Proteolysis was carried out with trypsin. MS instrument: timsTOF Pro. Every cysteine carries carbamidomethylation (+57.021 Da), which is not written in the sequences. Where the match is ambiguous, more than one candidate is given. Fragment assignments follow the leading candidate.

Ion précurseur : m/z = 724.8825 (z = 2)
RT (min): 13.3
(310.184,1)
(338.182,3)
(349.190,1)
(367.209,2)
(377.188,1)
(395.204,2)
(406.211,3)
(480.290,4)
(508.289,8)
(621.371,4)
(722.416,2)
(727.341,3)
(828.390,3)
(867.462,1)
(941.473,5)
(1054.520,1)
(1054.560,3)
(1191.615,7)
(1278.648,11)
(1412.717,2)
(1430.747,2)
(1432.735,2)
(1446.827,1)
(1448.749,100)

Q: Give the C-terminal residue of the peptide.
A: Lysine, K.

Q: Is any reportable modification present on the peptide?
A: No, there is none to report.

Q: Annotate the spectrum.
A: y4 = 406.211, y7 +YGT = 727.341, y8 +T = 828.390, y9 +I = 941.473, y10 +I = 1054.560, y11 +H = 1191.615, y12 +S = 1278.648, b4 = 395.204, b5 +I = 508.289, b6 +I = 621.371, b7 +T = 722.416, b8-H2O = 867.462, a4 = 367.209, a5 = 480.290, prec = 1448.749, internal SHI = 338.182

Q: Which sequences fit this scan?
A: AVSHIITYGTMGAK
Confidence: 0.99
Not ruled out: nothing close

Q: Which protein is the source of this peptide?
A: DNA polymerase III subunit alpha (Amuc_0374, B2UNA1), residues 448 to 461.

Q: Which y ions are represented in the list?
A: y4, y7, y8, y9, y10, y11 and y12.

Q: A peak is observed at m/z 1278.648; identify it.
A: The m/z 1278.648 peak is y12, meaning the last 12 residues (SHIITYGTMGAK), charge 1+.

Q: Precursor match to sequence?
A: The calculated m/z equals 724.8819; accordingly, the error equals +0.8 ppm.